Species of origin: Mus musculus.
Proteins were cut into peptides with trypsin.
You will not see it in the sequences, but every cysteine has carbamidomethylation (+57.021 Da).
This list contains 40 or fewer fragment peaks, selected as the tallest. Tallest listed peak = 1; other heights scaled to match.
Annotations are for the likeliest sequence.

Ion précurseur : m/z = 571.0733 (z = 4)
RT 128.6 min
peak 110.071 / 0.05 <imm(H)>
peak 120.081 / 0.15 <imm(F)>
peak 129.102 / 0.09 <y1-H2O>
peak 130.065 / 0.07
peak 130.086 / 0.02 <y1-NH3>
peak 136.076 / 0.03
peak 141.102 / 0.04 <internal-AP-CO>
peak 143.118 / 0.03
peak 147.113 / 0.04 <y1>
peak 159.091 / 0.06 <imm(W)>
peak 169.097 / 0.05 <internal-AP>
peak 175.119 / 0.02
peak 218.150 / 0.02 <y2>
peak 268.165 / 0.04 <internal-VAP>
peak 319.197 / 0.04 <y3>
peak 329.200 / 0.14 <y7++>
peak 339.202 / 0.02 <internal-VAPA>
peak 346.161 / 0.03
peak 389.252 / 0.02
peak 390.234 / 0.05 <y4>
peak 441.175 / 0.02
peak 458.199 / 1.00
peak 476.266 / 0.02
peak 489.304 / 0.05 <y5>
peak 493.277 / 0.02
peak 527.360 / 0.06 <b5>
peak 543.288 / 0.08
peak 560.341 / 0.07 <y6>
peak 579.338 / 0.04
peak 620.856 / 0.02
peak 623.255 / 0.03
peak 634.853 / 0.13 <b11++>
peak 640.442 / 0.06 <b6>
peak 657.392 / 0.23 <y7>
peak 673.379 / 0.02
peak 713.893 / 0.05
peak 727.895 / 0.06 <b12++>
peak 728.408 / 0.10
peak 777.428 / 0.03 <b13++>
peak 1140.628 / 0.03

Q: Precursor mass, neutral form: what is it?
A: 2280.264 Da, from (m/z − 1.00728) × 4.

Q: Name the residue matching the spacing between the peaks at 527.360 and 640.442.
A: The match is leucine or isoleucine (L/I): gap 113.082, residue mass 113.084.

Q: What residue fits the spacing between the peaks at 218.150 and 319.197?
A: The interval measures 101.047 and matches threonine (T), residue mass 101.048.

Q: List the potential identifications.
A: KTLLALFTDHQWVAPAVATAK
Confidence: 0.99